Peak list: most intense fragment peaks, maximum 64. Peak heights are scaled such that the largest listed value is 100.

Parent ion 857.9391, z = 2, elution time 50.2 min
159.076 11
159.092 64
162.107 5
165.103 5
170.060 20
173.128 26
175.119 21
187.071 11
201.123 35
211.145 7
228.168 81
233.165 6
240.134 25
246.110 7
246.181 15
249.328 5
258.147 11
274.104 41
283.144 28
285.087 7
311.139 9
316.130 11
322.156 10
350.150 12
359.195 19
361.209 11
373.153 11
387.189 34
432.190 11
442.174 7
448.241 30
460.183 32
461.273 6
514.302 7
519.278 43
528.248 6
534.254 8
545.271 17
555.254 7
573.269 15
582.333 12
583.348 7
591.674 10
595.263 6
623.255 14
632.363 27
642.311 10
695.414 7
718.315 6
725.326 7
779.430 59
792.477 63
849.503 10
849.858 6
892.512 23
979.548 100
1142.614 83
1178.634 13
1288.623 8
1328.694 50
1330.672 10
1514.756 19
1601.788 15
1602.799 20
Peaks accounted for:
ion	m/z
y2 +VK	246.18
y3 +D	361.21
y4 +S	448.24
y5 +A	519.28
y6 +L	632.36
y7 +F	779.43
y8 +I	892.51
y9 +S	979.55
y10 +Y	1142.61
y11 +W	1328.69
y13 +GE	1514.76
y14 +S	1601.79
b2 +IS	201.12
b3 +G	258.15
b4 +E	387.19
b5 +W	573.27
b3-H2O	240.13
b5-H2O	555.25
b6-H2O	718.32
a2	173.13
a4	359.20
a5	545.27
AS internal	159.08
GE internal	187.07
SGE internal	274.10
EW internal	316.13
WY-CO internal	322.16
WY internal	350.15
GEW internal	373.15
SGEW internal	460.18
SIFL internal	461.27
imm. W	159.09
y14 isotope	1602.80
Best hit: ISGEWYSIFLASDVK (confident)
Monoisotopic mass: 1713.8614 Da
Precursor mass error: +1.3 ppm
Explained intensity: 68%
Cleavages seen: 13 of 14
Residues the ladder does not order: V14-K15

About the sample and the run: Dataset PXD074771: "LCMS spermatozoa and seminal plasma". Species of origin: Equus caballus. Experimental condition: material: seminal plasma. Digest: trypsin. Fragmentation by HCD; spectra measured on Q Exactive HF.